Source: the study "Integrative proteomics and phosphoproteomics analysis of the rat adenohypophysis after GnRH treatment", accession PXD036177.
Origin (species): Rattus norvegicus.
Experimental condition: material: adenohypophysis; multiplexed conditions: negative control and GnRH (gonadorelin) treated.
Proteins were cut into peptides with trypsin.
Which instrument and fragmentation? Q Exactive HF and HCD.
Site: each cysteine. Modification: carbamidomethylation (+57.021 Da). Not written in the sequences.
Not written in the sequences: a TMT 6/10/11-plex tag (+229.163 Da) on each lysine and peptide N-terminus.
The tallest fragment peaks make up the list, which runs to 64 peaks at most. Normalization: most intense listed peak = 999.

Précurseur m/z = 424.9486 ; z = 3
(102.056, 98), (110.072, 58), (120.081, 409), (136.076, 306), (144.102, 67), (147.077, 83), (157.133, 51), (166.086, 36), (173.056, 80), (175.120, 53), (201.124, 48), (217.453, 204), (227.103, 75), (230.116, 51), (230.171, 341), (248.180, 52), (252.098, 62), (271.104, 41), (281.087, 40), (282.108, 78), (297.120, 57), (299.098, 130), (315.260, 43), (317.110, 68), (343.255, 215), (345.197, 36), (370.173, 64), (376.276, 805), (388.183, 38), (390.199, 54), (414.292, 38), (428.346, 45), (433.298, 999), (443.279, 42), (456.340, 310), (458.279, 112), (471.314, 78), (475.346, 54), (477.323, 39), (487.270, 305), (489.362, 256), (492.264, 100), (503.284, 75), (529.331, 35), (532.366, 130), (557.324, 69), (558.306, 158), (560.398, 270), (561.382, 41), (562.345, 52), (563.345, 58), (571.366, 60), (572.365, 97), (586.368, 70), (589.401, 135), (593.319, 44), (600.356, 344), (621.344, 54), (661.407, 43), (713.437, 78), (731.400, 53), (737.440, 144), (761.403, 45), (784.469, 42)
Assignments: y1 +K (376.276), y2 +L (489.362), y3 +A (560.398), b1 +L (343.255), b2 +L (456.340), b4 +QE (713.437), a1 (315.260), a2 (428.346), Imm-E (102.056), tag ion (230.171)
Peptide call: LLQEALK [40%]; LLEQALK [15%]; EQLLALK [5%]; EQIIALK [5%]; another sequence or form [35%]
Neutral mass: 1271.824 Da